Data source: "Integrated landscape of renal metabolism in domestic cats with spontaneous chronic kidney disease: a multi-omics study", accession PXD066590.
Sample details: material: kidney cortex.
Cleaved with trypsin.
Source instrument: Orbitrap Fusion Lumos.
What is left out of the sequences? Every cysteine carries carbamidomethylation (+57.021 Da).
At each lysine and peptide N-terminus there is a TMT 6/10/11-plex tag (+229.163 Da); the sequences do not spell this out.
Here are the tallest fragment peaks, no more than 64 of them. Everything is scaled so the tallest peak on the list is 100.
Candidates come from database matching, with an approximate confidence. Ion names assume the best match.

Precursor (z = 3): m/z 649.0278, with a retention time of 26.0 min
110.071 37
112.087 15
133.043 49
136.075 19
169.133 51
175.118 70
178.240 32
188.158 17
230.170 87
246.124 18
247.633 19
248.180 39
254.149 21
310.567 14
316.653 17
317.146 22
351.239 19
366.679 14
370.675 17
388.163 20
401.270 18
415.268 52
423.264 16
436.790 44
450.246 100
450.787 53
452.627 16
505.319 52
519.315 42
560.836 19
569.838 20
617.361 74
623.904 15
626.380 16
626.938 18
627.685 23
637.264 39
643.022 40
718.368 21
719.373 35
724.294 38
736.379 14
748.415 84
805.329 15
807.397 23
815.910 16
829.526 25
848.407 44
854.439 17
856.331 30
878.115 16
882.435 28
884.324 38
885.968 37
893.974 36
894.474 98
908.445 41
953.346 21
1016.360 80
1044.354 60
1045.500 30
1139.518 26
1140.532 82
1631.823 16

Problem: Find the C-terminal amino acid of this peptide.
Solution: Arginine, written R.

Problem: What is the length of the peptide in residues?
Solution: Peptide length = 12 residues.

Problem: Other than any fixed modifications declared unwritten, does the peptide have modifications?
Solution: Modifications to report: none.

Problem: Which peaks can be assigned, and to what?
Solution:
imm H 110.071
imm R-NH3 112.087
y1 175.118
intact tag 230.170
b2++ 351.239
b3++ 415.268
y3 450.246
b4++ 450.787
b5++ 519.315
b6-H2O++ 560.836
b6++ 569.838
b7++ 626.380
precursor-H2O+++ 643.022
b9++ 748.415
y6 807.397
b3 829.526
y7 908.445
y8 1045.500

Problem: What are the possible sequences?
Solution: KNQAHTLEDFQR (prob. 0.99)

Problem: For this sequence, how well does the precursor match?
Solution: Against the calculated m/z of 649.0267, the error is +1.7 ppm.

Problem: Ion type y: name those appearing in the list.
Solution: y1, y3, y6, y7 and y8.

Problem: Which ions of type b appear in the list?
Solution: b2, b3, b4, b5, b6, b7 and b9.